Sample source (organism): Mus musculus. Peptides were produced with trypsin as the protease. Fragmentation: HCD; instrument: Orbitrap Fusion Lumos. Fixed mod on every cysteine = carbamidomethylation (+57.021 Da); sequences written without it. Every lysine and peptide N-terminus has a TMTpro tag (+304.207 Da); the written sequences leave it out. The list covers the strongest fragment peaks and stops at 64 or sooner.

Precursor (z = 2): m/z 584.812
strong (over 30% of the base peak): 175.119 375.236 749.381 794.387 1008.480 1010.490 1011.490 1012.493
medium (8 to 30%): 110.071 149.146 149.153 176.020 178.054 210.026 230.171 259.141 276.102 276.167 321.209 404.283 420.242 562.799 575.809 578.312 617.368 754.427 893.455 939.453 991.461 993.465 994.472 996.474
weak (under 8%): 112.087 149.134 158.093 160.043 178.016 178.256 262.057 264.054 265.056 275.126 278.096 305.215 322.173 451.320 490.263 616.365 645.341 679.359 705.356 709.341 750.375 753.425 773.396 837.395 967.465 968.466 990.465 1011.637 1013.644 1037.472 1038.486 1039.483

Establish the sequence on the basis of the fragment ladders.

Precursor at m/z 584.812 and 2+, hence neutral mass 1167.609 Da.

The y ions, taken from the C-terminus, build up from water plus a proton (19.018):
y1 175.119: +156.101 = R
y2 276.167: +101.048 = T
y3 375.236: +99.069 = V
y4 490.263: +115.027 = D
y ion 749.381: +259.118 = tentatively C(+57.02) + V, or M + Q, order unknown
Last y ion to whole peptide (MH+): 419.24 = D with the terminal +304.21

b series (read from the N-terminus; start 1.007, a proton):
b1 420.242: +419.235 = D with the terminal +304.21
b3 578.312: +158.070 = tentatively A + S, or G + T, order unknown
b4 679.359: +101.047 = T
b5 794.387: +115.028 = D
b6 893.455: +99.068 = V
The gap from the last b ion to the whole peptide (MH+, less water) is 257.15, which corresponds to tentatively R + T, order unknown

These steps get as far as D[gap 158.070]TDVTR, leaving the gaps open.

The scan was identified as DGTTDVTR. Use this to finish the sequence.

The gap of 158.070 is GT, calculated 158.069.
The whole peptide comes to 1167.606 Da, against 1167.609 measured.

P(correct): 99%
Annotation:
112.087,Imm-R-NH3
158.093,y1-NH3
175.119,y1
259.141,y2-NH3
276.167,y2
305.215,tag ion
375.236,y3
420.242,b1
490.263,y4
575.809,precursor-H2O++
578.312,b3
679.359,b4
749.381,y7
794.387,b5
893.455,b6